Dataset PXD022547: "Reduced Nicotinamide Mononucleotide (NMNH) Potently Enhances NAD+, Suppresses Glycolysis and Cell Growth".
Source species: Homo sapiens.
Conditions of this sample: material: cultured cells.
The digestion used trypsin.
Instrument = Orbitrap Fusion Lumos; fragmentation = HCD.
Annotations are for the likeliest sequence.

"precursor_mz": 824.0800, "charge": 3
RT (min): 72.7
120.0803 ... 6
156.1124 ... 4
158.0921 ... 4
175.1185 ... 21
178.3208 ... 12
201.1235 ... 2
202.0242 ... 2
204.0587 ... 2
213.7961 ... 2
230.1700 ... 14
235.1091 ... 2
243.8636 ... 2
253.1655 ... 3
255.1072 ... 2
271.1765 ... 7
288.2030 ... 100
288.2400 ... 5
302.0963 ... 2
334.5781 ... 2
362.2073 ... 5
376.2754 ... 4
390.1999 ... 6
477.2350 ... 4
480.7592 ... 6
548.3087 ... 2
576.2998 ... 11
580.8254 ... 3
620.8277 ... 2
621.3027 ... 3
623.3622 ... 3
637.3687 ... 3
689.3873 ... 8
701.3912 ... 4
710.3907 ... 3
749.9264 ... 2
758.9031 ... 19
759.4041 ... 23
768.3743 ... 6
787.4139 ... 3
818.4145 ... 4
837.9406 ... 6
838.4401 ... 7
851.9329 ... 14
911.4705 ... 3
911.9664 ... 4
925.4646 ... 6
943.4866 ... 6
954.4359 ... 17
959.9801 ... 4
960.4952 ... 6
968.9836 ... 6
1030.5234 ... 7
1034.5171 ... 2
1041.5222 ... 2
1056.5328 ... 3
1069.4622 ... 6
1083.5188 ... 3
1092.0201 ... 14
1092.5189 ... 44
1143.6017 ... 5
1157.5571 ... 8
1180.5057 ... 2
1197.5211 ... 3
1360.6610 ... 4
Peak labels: 120.0803 is immonium F; 158.0921 is y(1)-NH3; 175.1185 is y(1); 201.1235 is int(SL); 230.1700 is cleaved tag; 235.1091 is int(FS); 271.1765 is y(2)-NH3; 288.2030 is y(2); 302.0963 is int(DGE); 362.2073 is a(1); 390.1999 is b(1); 477.2350 is b(2); 480.7592 is b(6)^2; 548.3087 is a(3); 576.2998 is b(3); 580.8254 is b(8)^2; 621.3027 is y(5); 637.3687 is b(9)^2; 689.3873 is b(4); 701.3912 is b(10)^2; 758.9031 is b(11)^2; 759.4041 is b(11)^2+i; 768.3743 is y(6); 787.4139 is b(12)^2; 818.4145 is p-NH3^3; 851.9329 is b(13)^2; 925.4646 is b(14)^2; 943.4866 is b(6)-NH3; 954.4359 is y(8); 959.9801 is b(15)-H2O^2; 968.9836 is b(15)^2; 1030.5234 is b(7)-NH3; 1034.5171 is b(16)^2; 1069.4622 is y(9); 1083.5188 is b(17)-NH3^2; 1092.0201 is b(17)^2; 1143.6017 is b(8)-NH3; 1180.5057 is y(10)-NH3; 1197.5211 is y(10)
Rank 1: [TMT6plex]-C[Carbamidomethyl]SVIRDSLLQDGEFSMDLR
Assignment confidence: high
Close rivals: none
Mods: a TMT 6/10/11-plex tag on the N-terminus and carbamidomethylation on C1; Precursor error: -0.5 ppm; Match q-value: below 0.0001; Organism: Homo sapiens; Neutral mass: 2469.218 Da; Order not shown by the fragments: R5-D6, S7-L8